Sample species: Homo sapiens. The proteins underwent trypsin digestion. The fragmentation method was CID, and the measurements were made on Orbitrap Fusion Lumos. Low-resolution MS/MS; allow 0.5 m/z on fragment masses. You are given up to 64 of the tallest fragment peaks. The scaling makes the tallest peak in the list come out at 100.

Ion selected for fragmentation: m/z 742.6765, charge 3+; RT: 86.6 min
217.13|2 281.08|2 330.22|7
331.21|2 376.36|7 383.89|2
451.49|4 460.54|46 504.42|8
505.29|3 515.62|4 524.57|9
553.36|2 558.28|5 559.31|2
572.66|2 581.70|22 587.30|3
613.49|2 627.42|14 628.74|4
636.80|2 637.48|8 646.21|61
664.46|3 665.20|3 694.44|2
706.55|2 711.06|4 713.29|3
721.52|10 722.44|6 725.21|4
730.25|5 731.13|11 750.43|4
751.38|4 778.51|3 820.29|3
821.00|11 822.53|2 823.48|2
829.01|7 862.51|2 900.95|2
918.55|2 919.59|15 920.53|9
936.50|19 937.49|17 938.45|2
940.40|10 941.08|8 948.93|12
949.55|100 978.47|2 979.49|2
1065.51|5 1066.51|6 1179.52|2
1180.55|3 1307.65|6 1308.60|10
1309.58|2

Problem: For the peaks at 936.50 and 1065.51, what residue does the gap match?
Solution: The match is glutamate (E): gap 129.01, residue mass 129.04.

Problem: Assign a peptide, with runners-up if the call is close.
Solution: SEIPC[+57.0215]YWENQPTGC[+57.0215]QK[+229.1629] - 0.99

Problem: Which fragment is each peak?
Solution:
217.13 b(2)
330.22 b(3)
376.36 y(1)
460.54 y(6) 2+
504.42 y(2)
505.29 y(2) isotope
524.57 y(7) 2+ or b(8)-H2O 2+
581.70 y(8) 2+ or b(9)-H2O 2+
587.30 b(5)
646.21 y(9) 2+
664.46 y(3)
721.52 y(4)
750.43 b(6)
822.53 y(5)
918.55 b(7)-H2O
919.59 y(6)
920.53 y(6) isotope
936.50 b(7)
948.93 y(13) 2+
1065.51 b(8)
1179.52 b(9)
1307.65 b(10)